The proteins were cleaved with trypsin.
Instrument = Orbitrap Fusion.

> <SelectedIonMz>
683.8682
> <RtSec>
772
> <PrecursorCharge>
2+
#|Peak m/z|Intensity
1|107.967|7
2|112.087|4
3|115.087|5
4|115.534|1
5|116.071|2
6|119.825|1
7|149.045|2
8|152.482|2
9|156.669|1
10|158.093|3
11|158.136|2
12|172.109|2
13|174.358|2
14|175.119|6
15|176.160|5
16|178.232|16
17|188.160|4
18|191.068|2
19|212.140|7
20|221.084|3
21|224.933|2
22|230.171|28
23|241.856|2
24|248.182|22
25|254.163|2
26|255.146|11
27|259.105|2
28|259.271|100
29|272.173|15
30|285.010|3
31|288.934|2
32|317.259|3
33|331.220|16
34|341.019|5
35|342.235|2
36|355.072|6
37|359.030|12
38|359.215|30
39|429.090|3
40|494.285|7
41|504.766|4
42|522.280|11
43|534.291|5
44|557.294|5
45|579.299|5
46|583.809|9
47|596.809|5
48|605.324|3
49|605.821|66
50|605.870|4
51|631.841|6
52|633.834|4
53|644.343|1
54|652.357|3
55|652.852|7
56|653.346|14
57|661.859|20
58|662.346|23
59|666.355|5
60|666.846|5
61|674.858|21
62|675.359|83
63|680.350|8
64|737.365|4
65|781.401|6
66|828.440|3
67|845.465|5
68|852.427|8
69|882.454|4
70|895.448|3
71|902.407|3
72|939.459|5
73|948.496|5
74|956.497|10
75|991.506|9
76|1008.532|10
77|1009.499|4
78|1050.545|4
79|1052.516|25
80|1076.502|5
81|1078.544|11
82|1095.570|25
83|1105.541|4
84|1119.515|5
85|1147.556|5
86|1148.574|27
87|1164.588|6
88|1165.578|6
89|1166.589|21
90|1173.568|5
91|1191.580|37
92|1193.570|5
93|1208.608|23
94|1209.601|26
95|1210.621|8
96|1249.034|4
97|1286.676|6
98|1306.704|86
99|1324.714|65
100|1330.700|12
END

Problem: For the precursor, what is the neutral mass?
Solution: Evaluating 2 × (m/z − 1.00728) gives 1365.722 Da.

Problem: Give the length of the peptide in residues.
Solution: It has 10 residues.

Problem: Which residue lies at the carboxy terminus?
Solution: R (arginine).

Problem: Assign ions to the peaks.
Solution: 175.119 [y1]; 272.173 [y2]; 845.465 [y8]; 1008.532 [y9]; 504.766 [y9(2+)]; 359.215 [b1]; 522.280 [b2]; 579.299 [b3]; 680.350 [b4]; 781.401 [b5]; 882.454 [b6]; 939.459 [b7]; 1095.570 [b8]; 596.809 [b9(2+)]; 158.093 [y1-NH3]; 254.163 [y2-H2O]; 255.146 [y2-NH3]; 828.440 [y8-NH3]; 991.506 [y9-NH3]; 662.346 [b4-H2O]; 1078.544 [b8-NH3]; 331.220 [a1]; 494.285 [a2]; 652.357 [a4]; 674.858 [precursor-H2O(2+)]; 675.359 [precursor-NH3(2+)]; 112.087 [immonium R-NH3]; 230.171 [tag ion]

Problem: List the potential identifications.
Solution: [+229.1629]-EYGTTTGRPR (prob. 0.99)

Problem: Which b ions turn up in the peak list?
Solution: b1, b2, b3, b4, b5, b6, b7, b8 and b9.

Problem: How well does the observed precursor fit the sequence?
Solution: Calculated m/z 683.8675 implies an error of +1.1 ppm.

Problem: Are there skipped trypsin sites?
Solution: None.